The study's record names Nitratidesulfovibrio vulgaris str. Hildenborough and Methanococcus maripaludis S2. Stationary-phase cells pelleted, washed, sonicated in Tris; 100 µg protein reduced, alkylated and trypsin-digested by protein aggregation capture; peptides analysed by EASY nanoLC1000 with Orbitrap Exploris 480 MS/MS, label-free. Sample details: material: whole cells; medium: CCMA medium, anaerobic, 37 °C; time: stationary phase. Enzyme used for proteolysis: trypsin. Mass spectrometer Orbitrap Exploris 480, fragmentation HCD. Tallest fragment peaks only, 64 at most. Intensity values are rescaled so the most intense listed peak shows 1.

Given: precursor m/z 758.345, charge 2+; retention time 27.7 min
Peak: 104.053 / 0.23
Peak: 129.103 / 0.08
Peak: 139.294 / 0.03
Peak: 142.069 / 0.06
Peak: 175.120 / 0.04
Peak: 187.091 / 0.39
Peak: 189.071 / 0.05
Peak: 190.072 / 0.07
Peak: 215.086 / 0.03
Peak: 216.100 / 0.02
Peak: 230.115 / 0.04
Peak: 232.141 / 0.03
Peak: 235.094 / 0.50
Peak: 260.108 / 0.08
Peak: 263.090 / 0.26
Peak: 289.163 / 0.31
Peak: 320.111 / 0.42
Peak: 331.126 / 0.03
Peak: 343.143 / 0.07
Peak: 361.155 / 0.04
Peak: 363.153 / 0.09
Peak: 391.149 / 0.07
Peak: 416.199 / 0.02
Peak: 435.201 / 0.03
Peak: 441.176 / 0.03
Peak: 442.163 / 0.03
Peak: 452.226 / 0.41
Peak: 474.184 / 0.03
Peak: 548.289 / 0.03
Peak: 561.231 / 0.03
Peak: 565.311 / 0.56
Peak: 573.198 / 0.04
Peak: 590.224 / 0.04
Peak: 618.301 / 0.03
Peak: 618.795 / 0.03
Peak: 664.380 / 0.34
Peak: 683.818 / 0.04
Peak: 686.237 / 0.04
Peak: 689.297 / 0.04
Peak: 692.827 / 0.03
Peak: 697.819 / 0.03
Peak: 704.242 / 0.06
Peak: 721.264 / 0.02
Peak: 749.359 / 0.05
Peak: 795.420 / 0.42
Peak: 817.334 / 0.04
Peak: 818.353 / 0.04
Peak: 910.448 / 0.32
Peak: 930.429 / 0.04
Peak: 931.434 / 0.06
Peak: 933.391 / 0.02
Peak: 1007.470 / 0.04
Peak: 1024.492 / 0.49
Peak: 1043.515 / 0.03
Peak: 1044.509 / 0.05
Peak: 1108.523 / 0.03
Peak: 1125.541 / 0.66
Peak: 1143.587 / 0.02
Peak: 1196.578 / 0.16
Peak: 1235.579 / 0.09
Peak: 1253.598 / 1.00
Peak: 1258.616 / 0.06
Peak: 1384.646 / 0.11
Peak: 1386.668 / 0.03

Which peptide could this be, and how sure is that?
MMGATNDMVLYGGR [firm]

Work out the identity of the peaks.
104.053 = Imm-M, 175.120 = y1, 189.071 = internal MG, 216.100 = internal TN, 230.115 = internal GAT, 232.141 = y2, 235.094 = a2, 260.108 = internal MGA, 263.090 = b2, 289.163 = y3, 320.111 = b3, 331.126 = internal TND, 361.155 = internal MGAT, 363.153 = a4, 391.149 = b4, 435.201 = y4-NH3, 452.226 = y4, 474.184 = b5-H2O, 548.289 = y5-NH3, 565.311 = y5, 618.301 = y12-H2O^2+, 618.795 = y12-NH3^2+, 664.380 = y6, 683.818 = y13-H2O^2+, 692.827 = y13^2+, 704.242 = b7-NH3, 721.264 = b7, 795.420 = y7, 910.448 = y8, 1007.470 = y9-NH3, 1024.492 = y9, 1108.523 = y10-NH3, 1125.541 = y10, 1196.578 = y11, 1235.579 = y12-H2O, 1253.598 = y12, 1384.646 = y13

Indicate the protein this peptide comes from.
Methenyltetrahydromethanopterin cyclohydrolase (mch, Q6LY02, Methanococcus maripaludis), residues 224 to 237.